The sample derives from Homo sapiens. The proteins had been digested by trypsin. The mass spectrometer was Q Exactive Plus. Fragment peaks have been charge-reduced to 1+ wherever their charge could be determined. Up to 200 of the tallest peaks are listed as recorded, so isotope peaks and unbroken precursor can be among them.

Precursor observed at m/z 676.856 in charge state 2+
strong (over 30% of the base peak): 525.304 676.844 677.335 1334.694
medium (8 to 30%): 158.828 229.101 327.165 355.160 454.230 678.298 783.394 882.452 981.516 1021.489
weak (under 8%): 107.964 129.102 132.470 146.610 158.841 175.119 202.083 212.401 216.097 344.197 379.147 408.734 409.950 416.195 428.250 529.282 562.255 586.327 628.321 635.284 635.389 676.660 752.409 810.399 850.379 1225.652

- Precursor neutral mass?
  It comes to 1351.697 Da, via (m/z − 1.00728) × 2.

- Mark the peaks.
  y(4) 428.250
y(5) +P 525.304
y(7) +EE 783.394
y(8) +V 882.452
y(9) +V 981.516
b(2) +QS 216.097
y(1)-H2O 129.102
b(4)-NH3 355.160
b(5)-NH3 454.230
b(8)-H2O 810.399

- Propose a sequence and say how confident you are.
  QSGVVVEEPPPSK (confidence 0.99)

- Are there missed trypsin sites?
  No missed sites.

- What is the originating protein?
  Cyclin-dependent kinase 12 (CDK12, Q9NYV4), residues 1052 to 1064.

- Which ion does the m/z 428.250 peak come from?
  For m/z 428.250, the assignment is y(4): the last 4 residues (PPSK), charge 1+.